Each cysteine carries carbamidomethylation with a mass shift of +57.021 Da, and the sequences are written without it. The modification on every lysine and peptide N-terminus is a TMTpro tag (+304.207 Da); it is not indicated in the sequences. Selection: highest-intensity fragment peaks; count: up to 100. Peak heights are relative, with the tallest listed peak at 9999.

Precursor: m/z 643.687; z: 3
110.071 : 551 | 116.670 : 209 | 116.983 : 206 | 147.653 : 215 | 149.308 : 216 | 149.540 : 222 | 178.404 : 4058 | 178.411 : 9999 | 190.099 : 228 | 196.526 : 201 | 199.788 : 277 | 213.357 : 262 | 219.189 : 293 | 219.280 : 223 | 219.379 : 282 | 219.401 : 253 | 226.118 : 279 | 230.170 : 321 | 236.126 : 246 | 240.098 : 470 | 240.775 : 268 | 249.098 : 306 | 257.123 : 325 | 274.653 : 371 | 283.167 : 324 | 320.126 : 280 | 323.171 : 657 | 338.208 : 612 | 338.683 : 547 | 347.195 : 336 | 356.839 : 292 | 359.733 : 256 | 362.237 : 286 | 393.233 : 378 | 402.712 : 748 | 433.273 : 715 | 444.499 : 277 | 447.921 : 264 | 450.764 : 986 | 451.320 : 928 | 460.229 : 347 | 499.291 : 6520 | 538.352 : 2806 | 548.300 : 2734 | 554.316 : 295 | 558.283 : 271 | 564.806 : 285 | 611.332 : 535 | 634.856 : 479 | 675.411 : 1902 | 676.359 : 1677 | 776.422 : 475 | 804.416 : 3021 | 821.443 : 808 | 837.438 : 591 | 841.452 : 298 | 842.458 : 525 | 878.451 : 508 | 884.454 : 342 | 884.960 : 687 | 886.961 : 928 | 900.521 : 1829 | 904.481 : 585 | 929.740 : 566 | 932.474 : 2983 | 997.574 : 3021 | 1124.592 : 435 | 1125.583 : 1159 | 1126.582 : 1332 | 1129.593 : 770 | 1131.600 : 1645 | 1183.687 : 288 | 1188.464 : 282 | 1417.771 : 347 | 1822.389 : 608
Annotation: {"immonium H": 110.07, "int(QP)": 226.12, "int(QQ)": 257.12, "int(QPP)": 323.17, "y3(2+)": 338.21, "b1": 362.24, "y4-H2O(2+)": 393.23, "b2": 433.27, "y5(2+)": 450.76, "y1": 451.32, "int(PPQH)": 460.23, "y6(2+)": 499.29, "y2": 538.35, "b3": 548.30, "y7-H2O(2+)": 554.32, "y3": 675.41, "b4": 676.36, "a5": 776.42, "b5": 804.42, "y5": 900.52, "a6": 904.48, "b6": 932.47, "y6": 997.57, "b8": 1126.58}
Peptide call: GADQQQPPQHSK
Posterior probability: 0.99
Not ruled out: none close
PTMs: only the fixed ones | Theoretical neutral mass: 1928.0361 Da | Share of listed intensity explained: 50% | Cleavages seen: 11 of 11 | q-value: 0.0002 | From protein: Roquin-1 (RC3H1, Q5TC82) | Residues: 402-413 | Order taken from the database: none

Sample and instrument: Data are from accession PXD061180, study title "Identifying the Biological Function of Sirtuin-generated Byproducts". Sample origin: Homo sapiens. Sample details: strain: HCT116; material: cell lysate; extract: soluble fraction after 48-58 °C heat gradient; multiplexed treatments: water control, O-acetyl-ADP-ribose, ADP-ribose, nicotinamide, NAD, AMP (1 mM each). The peptides come from proteins digested with trypsin. These are HCD spectra acquired on Orbitrap Fusion Lumos.